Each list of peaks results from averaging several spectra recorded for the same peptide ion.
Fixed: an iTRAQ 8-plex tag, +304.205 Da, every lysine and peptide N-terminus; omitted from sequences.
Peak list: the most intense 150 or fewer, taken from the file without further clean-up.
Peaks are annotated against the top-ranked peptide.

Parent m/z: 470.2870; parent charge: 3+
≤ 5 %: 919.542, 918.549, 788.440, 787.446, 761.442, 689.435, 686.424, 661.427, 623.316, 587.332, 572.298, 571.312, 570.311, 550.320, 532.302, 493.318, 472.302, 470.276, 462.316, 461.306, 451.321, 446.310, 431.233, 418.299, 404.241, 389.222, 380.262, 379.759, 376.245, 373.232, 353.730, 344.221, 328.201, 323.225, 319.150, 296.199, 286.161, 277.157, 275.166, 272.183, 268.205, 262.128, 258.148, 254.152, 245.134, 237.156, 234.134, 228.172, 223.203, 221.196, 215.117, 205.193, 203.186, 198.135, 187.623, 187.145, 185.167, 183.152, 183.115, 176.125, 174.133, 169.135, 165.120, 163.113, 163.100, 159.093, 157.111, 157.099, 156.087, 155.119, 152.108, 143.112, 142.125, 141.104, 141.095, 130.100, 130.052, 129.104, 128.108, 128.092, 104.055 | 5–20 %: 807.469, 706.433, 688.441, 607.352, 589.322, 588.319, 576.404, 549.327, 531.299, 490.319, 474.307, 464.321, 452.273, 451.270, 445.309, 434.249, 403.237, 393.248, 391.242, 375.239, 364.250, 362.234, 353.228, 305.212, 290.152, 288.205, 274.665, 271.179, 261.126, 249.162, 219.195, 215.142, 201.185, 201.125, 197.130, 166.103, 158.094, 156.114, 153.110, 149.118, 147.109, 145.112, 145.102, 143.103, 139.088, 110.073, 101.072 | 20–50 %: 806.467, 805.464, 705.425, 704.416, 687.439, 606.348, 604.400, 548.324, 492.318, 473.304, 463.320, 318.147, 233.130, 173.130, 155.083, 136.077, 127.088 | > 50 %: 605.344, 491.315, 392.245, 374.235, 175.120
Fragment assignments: int GP-CO at 127.088, int GP-CO isotope at 128.092, int VG-CO at 129.104, imm. Y at 136.077, int GP at 155.083, int GP isotope at 156.087, int VG at 157.099, y1-H2O at 157.111, y1-NH3 at 158.094, int TV-CO at 173.130, int TV-CO isotope at 174.133, y1 at 175.120, y1 isotope at 176.125, int TV-H2O at 183.115, int IT-CO at 187.145, int IT-H2O at 197.130, int IT-H2O isotope at 198.135, int TV at 201.125, int IT at 215.142, int PY-CO at 233.130, int PY-CO isotope at 234.134, int YL-CO at 249.162, int VGP at 254.152, int TVG at 258.148, int PY at 261.126, int PY isotope at 262.128, y2-NH3 at 271.179, y2-NH3 isotope at 272.183, y4 2+ at 274.665, y4 2+ isotope at 275.166, int YL at 277.157, y2 at 288.205, whole tag at 305.212, int GPY at 318.147, int GPY isotope at 319.150, a1 at 364.250, b1 at 392.245, b1 isotope at 393.248, y7 2+ at 403.237, int GPYL at 431.233, y3-NH3 at 434.249, y3 at 451.270, y3 isotope at 452.273, a2 at 463.320, a2 isotope at 464.321, b2-H2O at 473.304, b2-H2O isotope at 474.307, b2 at 491.315, b2 isotope at 492.318, b2 2nd isotope at 493.318, y4-NH3 at 531.299, y4-NH3 isotope at 532.302, y4 at 548.324, y4 isotope at 549.327, a3 at 576.404, y5-NH3 at 588.319, y5-NH3 isotope at 589.322, b3 at 604.400, y5 at 605.344, y5 isotope at 606.348, y5 2nd isotope at 607.352, b4-H2O at 687.439, b4-H2O isotope at 688.441, b4-H2O 2nd isotope at 689.435, y6 at 704.416, y6 isotope at 705.425, y6 2nd isotope at 706.433, y7-H2O at 787.446, y7-NH3 at 788.440, y7 at 805.464, y7 isotope at 806.467, y7 2nd isotope at 807.469, y8 at 918.549, y8 isotope at 919.542
Interpretation: SVITVGPYLR, 0.99
Chemical formula: C58[13C]7H109N16[15N]O17 | Calculated monoisotopic mass: 1407.8393 Da | Intensity explained: 75% | Cleavages seen: 9 of 9 | Protein match: DNA-directed RNA polymerase subunit beta' (rpoC, P0A8T7) | Residues: 353-362 | Taxon: Escherichia coli

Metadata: The analysed material came from Escherichia coli. Dissociation method: HCD.